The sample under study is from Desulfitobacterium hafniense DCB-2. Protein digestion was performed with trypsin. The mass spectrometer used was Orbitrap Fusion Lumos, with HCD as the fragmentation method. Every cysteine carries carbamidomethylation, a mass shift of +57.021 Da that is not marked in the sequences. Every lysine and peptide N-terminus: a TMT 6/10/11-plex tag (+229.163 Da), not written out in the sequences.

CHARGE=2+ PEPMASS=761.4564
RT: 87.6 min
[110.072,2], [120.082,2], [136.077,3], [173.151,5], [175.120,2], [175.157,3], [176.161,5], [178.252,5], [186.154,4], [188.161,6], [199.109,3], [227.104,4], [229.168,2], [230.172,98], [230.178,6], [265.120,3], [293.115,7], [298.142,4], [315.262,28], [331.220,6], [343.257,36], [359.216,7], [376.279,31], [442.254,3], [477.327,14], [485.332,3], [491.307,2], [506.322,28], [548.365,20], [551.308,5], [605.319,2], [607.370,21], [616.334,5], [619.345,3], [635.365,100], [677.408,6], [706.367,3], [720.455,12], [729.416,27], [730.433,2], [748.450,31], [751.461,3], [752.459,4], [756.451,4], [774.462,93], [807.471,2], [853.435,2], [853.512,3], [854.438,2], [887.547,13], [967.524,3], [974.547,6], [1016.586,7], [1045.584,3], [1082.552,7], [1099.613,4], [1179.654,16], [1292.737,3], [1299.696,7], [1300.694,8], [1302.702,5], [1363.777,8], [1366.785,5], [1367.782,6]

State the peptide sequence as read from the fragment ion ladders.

Since the precursor at m/z 761.4564 has charge 2+, its neutral mass is 1520.898 Da.

Stepping through the y ions from the C-terminus, beginning from water plus a proton (19.018):
y1 376.279: +357.261 = K(+229.16)
y2 477.327: +101.048 = T
y3 548.365: +71.038 = A
y4 677.408: +129.043 = E
y5 774.462: +97.054 = P
y6 887.547: +113.085 = L/I
y7 1016.586: +129.039 = E
y8 1179.654: +163.068 = Y
Mass difference, last y ion to MH+: 342.25 = L/I with the terminal +229.16

b ions, from the N-terminus, starting at a proton (1.007):
b1 343.257: +342.250 = L/I with the terminal +229.16
b2 506.322: +163.065 = Y
b3 635.365: +129.043 = E
b4 748.450: +113.085 = L/I
b6 974.547: +226.097 = a gap that could be E + P
b7 1045.584: +71.037 = A
From the final b ion to the whole peptide (MH+ minus water): 458.31 = a gap that could be K(+229.16) + T

Sequence matched: IYEIPEATK (theoretical mass 1520.886 Da). Note that the steps do not separate L from I.

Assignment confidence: 0.99
Fragment annotation: [(376.279, "y1"), (477.327, "y2"), (548.365, "y3"), (677.408, "y4"), (774.462, "y5"), (887.547, "y6"), (1016.586, "y7"), (1179.654, "y8"), (343.257, "b1"), (506.322, "b2"), (635.365, "b3"), (748.450, "b4"), (974.547, "b6"), (1045.584, "b7"), (756.451, "y5-H2O"), (730.433, "b4-H2O"), (315.262, "a1"), (607.370, "a3"), (720.455, "a4"), (199.109, "internal PE-CO"), (227.104, "internal PE"), (265.120, "internal YE-CO"), (293.115, "internal YE"), (298.142, "internal PEA"), (136.077, "immonium Y"), (230.172, "intact tag")]